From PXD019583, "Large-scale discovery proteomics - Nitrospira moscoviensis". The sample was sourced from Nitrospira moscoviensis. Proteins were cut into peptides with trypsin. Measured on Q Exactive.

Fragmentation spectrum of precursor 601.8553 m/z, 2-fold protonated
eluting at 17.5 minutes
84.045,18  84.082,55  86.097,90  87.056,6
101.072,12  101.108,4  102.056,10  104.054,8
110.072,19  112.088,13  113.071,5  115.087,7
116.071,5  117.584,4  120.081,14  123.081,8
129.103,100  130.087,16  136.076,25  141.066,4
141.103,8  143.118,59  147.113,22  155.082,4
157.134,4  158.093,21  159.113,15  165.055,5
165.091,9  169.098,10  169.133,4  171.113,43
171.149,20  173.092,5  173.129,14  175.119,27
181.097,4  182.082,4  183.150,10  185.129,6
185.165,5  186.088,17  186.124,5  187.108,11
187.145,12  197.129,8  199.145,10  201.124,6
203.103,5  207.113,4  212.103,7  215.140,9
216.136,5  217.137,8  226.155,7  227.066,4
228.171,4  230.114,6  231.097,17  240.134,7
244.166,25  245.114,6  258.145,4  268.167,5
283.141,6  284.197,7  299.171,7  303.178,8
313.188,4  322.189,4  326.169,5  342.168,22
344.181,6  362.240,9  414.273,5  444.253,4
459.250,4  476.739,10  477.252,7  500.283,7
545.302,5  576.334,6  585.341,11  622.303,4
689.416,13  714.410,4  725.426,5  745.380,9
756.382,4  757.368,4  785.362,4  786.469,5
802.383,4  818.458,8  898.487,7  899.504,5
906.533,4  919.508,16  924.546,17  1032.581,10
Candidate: AVLTELVDSKK - very strong, 99%
Mods: none
Mass error: +3.5 ppm
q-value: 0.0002
From protein: DNA-directed RNA polymerase subunit beta (rpoB, A0A0K2GAJ6)
Position in protein: 304-314
Fragment matches:
mz,ion
84.045,E-H2O immonium
84.082,K-NH3 immonium
86.097,L/I immonium
101.108,K immonium
102.056,E immonium
129.103,y1-H2O
130.087,y1-NH3
143.118,a2
147.113,y1
171.113,b2
284.197,b3
326.169,internal LTE-H2O
344.181,internal LTE
362.240,y3
459.250,y4-H2O
576.334,y5
689.416,y6
818.458,y7
919.508,y8
1032.581,y9